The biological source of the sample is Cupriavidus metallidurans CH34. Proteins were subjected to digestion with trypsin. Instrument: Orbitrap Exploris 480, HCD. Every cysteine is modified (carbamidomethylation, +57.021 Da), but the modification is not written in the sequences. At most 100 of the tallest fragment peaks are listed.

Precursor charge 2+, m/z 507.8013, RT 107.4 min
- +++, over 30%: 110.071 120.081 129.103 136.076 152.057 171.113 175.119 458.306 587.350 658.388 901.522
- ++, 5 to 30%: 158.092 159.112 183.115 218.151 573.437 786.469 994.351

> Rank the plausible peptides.
- LGSVAEAVIR 0.99

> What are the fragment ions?
- 658.39: y6
- 458.31: y4
- 171.11: b2
- 175.12: y1
- 587.35: y5
- 158.09: y1-NH3

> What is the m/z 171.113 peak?
The signal at m/z 171.113 is annotated b2: the first 2 residues (LG), charge 1+.

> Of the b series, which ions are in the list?
b2.